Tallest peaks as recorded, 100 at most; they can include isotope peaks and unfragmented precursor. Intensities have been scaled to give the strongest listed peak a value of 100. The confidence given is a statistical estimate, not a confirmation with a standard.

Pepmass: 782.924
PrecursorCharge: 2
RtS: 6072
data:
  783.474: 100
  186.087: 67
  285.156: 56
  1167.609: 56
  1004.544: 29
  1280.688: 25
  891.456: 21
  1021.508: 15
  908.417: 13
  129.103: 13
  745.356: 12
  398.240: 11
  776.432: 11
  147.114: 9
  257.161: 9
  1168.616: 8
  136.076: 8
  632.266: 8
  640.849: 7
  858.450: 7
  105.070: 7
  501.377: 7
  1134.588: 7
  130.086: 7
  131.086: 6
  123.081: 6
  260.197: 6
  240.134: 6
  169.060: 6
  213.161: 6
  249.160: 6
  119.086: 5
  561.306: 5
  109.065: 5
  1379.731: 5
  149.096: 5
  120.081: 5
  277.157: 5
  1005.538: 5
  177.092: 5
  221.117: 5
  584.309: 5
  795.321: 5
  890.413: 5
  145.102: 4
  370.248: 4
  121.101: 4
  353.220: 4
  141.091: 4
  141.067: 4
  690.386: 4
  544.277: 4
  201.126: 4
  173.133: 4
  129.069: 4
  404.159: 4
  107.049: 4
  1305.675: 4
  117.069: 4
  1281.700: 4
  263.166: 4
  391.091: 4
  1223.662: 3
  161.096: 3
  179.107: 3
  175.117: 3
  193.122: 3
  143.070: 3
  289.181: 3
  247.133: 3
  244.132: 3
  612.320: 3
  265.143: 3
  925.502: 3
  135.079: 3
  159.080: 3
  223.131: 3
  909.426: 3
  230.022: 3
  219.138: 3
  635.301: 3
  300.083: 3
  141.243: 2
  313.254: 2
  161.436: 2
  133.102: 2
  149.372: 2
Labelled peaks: y1 (147.11), y2 (260.20), y4 (501.38), y6 (776.43), y7 (891.46), y8 (1004.54), y9 (1167.61), y9++ (584.31), y10 (1280.69), y10++ (640.85), y11++ (690.39), b2 (186.09), b3 (285.16), b4 (398.24), b5 (561.31), y1-H2O (129.10), y1-NH3 (130.09), b2-NH3 (169.06), b5-NH3 (544.28), a3 (257.16), a4 (370.25), internal-VL (213.16), internal-LY-CO (249.16), internal-LY (277.16), internal-DC[Carbamidomethyl]D (391.09), internal-C[Carbamidomethyl]DK (404.16), immonium Y (136.08), y9 M+1 (1168.62), y10 M+1 (1281.70)
Call: ANVLYLDC[Carbamidomethyl]DKLIK
Match confidence: secure
Chemical formula: C70H117N17O21S; Matched intensity: 53%; Bonds covered: 9 of 12; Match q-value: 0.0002; Species: Saccharomyces cerevisiae; Neutral mass: 1563.833 Da; Residues the ladder does not order: A1-N2, C8-D9, K10-L11

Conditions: This one is from Saccharomyces cerevisiae. Conditions of this sample: material: mitochondria. Protease used: trypsin. Run on Orbitrap Exploris 480.